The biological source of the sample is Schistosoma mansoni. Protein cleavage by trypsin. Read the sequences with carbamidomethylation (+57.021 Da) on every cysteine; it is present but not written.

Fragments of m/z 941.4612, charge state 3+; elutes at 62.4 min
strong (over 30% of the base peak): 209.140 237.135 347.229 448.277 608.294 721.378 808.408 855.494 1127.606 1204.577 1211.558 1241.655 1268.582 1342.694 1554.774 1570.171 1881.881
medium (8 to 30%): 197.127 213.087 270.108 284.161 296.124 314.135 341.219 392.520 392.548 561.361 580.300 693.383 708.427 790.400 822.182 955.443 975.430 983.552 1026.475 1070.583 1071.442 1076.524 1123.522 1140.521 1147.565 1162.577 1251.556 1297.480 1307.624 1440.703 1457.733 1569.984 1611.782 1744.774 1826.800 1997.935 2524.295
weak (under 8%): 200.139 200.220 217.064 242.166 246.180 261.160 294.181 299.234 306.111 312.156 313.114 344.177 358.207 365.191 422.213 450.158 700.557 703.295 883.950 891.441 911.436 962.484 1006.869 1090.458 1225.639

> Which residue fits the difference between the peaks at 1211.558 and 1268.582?
Gap: 57.024 | Match: glycine (G) | Residue mass: 57.021

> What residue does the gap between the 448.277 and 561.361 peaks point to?
Measured gap 113.084 versus residue mass 113.084: a match to leucine or isoleucine (L/I).

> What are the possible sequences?
HVGAGWLSM(ox)ANAGPDTNGSQFFITTVK
Probability correct: 99%

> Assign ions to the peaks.
a2 at 209.140 | int(PD) at 213.087 | b2 at 237.135 | y2 at 246.180 | int(FI) at 261.160 | int(GPD) at 270.108 | int(PDT-18) at 296.124 | int(SM(ox)A) at 306.111 | int(PDT) at 314.135 | y3 at 347.229 | b4 at 365.191 | b5 at 422.213 | y4 at 448.277 | y5 at 561.361 | a6 at 580.300 | b6 at 608.294 | a7 at 693.383 | y6 at 708.427 | b7 at 721.378 | b8-18 at 790.400 | b8 at 808.408 | y7 at 855.494 | b9-64 at 891.441 | b9 at 955.443 | b10-64 at 962.484 | b20-18(2+) at 975.430 | y8 at 983.552 | b10 at 1026.475 | y9 at 1070.583 | b11-64 at 1076.524 | y10 at 1127.606 | b11 at 1140.521 | b12-64 at 1147.565 | b13-64 at 1204.577 | b12 at 1211.558 | y11 at 1241.655 | b13-17 at 1251.556 | b13 at 1268.582 | y12 at 1342.694 | y13-17 at 1440.703 | y13 at 1457.733 | y14 at 1554.774 | y15 at 1611.782 | y19-17 at 1997.935

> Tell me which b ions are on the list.
b2, b4, b5, b6, b7, b8, b9, b10, b11, b12 and b13.

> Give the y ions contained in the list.
y2, y3, y4, y5, y6, y7, y8, y9, y10, y11, y12, y13, y14 and y15.

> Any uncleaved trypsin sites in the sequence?
Count: 0.

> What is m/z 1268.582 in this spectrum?
The ion b13 accounts for m/z 1268.582: the first 13 residues (HVGAGWLSMANAG), charge 1+.